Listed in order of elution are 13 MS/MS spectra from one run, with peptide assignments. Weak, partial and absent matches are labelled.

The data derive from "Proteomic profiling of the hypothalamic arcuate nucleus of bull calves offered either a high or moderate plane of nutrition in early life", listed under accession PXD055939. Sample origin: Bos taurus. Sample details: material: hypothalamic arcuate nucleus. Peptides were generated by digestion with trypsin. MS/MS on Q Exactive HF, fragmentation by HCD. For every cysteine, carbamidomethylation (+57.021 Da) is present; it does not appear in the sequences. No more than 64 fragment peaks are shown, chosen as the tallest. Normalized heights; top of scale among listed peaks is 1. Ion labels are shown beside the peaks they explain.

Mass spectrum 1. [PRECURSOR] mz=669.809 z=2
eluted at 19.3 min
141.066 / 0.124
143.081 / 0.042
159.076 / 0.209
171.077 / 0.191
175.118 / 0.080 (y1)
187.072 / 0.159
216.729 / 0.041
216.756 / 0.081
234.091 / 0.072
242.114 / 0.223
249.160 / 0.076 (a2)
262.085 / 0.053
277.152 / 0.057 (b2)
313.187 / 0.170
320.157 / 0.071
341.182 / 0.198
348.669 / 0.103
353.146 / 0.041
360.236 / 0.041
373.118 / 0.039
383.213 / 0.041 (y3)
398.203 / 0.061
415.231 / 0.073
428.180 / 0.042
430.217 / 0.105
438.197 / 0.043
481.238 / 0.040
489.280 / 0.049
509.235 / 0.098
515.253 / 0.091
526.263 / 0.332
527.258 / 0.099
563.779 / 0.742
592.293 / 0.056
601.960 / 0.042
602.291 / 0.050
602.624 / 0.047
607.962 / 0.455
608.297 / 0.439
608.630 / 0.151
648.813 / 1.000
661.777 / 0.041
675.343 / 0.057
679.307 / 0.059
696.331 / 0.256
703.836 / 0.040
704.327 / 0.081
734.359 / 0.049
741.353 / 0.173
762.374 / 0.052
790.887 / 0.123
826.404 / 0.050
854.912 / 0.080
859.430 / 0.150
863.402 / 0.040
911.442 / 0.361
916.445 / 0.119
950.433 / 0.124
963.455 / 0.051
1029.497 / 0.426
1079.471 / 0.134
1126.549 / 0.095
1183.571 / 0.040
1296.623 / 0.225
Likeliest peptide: YLASASTM(ox)DHAR
ID confidence: 0.45
Probably co-isolated: CTESEEEEVTK (2+), giving b2 262.085, y6 734.359, y7 863.402, y8 950.433, y9 1079.471

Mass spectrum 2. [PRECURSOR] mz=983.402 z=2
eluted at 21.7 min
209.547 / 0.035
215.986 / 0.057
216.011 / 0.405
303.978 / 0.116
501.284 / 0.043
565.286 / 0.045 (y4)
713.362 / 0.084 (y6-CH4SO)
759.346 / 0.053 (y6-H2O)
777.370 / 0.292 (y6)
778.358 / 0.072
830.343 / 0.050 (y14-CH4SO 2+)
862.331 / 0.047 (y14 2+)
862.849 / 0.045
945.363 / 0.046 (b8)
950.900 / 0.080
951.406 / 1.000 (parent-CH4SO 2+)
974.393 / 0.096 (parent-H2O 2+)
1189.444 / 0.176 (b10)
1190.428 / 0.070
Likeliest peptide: LEGEEEEEEDPDRSM(ox)R
ID confidence: 0.90
Bond coverage: 4 of 15

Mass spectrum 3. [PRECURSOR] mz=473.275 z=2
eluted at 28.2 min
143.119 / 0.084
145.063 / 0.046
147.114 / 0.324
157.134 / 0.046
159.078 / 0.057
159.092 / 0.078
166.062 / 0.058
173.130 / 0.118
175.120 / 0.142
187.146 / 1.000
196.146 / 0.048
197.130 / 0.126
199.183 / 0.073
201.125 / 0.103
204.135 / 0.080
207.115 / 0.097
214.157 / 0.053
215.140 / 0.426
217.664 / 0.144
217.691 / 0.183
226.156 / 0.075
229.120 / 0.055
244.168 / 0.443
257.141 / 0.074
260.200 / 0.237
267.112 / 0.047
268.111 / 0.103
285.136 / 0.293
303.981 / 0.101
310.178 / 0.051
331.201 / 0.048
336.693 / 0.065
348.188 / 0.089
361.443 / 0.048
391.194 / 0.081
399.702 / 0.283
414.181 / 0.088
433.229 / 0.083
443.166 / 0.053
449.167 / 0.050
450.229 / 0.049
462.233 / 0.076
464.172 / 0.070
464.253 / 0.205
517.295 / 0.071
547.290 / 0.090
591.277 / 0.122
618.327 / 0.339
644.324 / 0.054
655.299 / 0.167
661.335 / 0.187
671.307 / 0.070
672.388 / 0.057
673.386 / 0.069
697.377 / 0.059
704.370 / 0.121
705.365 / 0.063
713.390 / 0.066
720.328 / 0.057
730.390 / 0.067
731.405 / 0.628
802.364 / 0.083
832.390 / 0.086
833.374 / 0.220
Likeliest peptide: no confident match

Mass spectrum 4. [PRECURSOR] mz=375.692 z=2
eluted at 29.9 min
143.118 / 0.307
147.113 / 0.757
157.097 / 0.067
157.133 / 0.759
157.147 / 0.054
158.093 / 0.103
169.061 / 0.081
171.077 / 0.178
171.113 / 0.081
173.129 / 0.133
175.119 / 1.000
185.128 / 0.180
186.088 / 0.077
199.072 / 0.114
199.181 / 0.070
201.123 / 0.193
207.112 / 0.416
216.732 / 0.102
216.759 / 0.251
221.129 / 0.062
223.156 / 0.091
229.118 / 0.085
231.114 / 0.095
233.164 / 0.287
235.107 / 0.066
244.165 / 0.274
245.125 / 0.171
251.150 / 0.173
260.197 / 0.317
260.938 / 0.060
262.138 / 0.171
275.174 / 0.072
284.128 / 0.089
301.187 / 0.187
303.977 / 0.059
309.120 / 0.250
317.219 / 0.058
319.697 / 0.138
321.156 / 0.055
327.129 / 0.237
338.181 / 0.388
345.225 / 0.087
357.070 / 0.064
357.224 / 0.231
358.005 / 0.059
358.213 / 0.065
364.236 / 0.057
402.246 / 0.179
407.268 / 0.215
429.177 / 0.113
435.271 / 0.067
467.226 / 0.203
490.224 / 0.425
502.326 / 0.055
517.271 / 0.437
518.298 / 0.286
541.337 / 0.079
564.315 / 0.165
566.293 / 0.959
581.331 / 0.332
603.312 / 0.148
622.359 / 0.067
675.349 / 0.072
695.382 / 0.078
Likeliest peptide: unidentified

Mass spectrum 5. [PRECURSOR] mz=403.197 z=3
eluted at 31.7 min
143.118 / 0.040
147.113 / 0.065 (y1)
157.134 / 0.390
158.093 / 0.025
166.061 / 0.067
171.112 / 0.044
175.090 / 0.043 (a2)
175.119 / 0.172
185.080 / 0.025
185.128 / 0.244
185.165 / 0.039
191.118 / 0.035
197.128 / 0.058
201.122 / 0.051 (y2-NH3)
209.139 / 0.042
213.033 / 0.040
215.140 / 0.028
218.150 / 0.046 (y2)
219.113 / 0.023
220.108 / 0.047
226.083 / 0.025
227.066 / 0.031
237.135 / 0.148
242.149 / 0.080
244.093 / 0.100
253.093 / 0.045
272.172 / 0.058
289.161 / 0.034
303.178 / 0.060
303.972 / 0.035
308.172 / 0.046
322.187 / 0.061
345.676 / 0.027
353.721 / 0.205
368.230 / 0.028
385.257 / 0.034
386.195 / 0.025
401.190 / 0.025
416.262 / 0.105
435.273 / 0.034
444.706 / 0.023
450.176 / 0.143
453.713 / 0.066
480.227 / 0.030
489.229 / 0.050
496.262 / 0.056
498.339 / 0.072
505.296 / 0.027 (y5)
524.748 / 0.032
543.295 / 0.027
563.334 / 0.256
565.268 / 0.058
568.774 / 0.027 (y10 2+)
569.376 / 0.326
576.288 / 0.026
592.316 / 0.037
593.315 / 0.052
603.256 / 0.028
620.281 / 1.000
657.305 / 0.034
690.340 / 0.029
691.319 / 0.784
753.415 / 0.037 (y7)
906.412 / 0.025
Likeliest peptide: AMDHTFSTVAK
ID confidence: 0.90
Bond coverage: 5 of 10
Probably co-isolated: VHAIPLR (2+), giving y1 175.119, b2 237.135, b3 308.172, y3 385.257, y4 498.339, y5 569.376

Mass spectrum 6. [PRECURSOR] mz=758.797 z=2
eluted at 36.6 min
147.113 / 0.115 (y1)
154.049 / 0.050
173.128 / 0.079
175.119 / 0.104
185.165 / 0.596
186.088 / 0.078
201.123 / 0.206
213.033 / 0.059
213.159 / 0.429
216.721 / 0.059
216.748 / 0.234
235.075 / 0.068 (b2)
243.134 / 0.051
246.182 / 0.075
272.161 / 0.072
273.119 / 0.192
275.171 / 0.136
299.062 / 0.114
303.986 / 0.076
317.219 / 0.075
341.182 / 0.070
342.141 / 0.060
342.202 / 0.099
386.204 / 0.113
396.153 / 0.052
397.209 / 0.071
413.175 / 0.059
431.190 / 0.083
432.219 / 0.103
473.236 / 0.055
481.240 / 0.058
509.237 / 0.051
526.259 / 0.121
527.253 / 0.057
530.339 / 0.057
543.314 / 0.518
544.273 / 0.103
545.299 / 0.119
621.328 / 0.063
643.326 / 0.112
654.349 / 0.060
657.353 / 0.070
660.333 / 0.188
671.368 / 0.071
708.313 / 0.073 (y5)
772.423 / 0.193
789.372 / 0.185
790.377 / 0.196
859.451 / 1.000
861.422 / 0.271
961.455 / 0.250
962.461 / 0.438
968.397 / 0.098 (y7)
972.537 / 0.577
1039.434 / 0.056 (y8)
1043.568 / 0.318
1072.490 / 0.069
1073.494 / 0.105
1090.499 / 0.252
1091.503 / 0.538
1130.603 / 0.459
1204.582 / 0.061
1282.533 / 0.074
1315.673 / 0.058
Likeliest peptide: SM(ox)NEAMEWM(ox)NNK
ID confidence: 0.85
Bond coverage: 5 of 11
Probably co-isolated: LSGQSAISTQPEAVK (2+), giving b2 201.123, y2 246.182, y3 317.219, b4 386.204, b5 473.236, y5 543.314, b6 544.273, b7 657.353, y6 671.368, y7 772.423, y8 859.451, y9 972.537, y10 1043.568, y11 1130.603

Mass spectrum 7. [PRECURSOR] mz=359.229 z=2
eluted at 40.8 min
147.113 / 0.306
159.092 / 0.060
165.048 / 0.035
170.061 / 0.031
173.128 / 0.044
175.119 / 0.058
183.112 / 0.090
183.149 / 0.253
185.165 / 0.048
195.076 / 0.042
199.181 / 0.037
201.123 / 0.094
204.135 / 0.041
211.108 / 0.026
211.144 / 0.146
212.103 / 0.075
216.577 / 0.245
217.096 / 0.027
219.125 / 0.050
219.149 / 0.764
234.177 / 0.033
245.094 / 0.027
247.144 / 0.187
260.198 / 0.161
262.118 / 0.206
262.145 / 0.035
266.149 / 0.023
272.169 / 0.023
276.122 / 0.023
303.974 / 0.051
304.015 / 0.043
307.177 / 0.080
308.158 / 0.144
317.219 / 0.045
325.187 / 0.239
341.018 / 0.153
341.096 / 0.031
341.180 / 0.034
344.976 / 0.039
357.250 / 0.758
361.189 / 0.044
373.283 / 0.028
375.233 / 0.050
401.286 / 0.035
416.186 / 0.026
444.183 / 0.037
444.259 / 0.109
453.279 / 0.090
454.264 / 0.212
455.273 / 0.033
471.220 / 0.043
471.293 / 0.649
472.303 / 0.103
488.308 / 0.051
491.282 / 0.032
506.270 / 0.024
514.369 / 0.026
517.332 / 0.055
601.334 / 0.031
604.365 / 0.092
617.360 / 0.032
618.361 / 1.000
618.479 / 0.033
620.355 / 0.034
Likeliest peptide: no confident match

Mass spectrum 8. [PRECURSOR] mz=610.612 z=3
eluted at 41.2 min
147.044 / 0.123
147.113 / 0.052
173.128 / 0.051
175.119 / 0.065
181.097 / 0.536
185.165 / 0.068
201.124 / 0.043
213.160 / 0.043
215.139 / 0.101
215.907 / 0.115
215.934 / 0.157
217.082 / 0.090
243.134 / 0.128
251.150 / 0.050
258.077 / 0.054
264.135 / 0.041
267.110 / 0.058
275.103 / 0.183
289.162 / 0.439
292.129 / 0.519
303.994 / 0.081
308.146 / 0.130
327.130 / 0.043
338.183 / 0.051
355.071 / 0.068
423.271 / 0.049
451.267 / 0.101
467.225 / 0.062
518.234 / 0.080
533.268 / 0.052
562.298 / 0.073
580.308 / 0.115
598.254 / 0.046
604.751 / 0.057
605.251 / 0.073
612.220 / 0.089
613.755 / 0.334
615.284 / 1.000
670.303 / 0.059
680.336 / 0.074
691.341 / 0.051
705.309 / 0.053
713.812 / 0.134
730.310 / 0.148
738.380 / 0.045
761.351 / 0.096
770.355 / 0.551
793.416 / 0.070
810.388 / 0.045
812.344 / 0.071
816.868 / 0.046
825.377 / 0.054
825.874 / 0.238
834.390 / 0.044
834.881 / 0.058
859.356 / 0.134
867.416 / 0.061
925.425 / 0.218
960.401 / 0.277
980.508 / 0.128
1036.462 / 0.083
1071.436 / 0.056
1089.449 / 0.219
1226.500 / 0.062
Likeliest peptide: none found

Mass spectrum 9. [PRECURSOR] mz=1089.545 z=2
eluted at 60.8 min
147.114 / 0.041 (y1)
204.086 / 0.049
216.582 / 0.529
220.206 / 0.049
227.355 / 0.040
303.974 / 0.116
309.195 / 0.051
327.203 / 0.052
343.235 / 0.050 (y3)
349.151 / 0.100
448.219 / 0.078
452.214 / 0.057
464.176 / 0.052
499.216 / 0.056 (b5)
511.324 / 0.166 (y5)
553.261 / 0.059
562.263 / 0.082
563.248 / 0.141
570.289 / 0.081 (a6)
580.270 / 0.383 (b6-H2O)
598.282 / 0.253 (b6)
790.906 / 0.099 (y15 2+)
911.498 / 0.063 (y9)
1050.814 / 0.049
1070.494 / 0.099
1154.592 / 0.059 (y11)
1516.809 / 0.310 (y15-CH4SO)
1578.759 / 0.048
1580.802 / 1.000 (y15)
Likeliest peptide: DQGPTVPETVDQGPM(ox)VPAPVK
ID confidence: 0.90
Bond coverage: 7 of 20

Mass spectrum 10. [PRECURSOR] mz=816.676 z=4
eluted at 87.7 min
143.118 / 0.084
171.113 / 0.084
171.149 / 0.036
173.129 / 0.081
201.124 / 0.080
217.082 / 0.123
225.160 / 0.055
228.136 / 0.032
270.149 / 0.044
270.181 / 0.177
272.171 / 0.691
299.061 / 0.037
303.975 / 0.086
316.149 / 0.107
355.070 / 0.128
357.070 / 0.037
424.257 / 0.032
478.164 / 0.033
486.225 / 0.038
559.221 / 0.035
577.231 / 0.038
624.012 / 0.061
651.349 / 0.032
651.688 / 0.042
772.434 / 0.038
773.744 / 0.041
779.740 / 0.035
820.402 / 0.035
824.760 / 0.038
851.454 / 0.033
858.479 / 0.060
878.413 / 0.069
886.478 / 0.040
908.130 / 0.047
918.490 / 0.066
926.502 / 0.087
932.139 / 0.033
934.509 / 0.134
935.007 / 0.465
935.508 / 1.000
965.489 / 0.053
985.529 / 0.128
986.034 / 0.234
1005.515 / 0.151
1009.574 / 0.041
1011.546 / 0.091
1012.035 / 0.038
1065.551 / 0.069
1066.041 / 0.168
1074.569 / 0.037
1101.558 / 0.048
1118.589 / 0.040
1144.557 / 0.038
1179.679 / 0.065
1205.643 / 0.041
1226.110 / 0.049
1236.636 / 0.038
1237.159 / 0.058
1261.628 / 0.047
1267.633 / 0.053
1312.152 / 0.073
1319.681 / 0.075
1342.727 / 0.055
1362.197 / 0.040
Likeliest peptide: unassigned

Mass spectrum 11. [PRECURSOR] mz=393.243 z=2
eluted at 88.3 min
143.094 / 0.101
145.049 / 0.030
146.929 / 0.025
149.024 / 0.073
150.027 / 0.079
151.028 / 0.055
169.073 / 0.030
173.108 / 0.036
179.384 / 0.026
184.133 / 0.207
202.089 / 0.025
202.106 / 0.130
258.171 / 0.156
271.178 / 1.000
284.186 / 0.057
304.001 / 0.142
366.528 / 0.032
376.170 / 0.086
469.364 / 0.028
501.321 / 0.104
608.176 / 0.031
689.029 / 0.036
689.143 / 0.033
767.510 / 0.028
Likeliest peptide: unidentified

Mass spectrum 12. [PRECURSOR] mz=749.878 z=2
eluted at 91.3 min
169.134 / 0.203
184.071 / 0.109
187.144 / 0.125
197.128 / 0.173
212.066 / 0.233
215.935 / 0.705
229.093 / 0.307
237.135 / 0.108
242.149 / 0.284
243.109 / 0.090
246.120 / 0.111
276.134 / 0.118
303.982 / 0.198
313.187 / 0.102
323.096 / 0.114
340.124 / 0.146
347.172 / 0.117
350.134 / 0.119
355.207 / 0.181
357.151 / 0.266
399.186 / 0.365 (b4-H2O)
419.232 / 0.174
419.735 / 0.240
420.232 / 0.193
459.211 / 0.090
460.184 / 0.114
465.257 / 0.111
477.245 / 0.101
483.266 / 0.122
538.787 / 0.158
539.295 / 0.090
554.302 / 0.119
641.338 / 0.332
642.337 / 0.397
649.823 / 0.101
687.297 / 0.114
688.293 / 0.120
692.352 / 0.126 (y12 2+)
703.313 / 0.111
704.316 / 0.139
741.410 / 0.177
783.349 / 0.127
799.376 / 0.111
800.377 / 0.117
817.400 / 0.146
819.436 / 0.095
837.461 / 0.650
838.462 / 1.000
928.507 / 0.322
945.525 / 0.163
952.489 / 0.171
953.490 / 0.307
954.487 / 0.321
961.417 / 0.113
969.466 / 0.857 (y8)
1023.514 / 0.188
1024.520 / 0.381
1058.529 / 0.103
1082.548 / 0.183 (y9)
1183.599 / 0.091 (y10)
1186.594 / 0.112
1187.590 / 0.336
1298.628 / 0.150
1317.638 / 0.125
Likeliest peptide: DSLTLPFQFSSEK
ID confidence: 0.45

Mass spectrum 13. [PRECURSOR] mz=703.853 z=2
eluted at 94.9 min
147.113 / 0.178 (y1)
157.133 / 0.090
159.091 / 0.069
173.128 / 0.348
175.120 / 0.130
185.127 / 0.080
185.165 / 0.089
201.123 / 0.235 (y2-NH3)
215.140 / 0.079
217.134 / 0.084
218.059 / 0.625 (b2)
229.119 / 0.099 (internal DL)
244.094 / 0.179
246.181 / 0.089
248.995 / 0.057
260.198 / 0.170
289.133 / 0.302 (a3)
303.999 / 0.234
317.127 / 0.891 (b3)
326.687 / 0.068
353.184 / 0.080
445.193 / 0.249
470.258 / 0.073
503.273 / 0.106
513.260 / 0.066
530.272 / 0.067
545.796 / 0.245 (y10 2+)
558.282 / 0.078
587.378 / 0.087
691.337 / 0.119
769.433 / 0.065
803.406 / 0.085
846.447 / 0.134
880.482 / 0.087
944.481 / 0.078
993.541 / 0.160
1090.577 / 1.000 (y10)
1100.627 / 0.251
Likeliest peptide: CGVPFTDLLDAAK
ID confidence: 0.85
Bond coverage: 3 of 12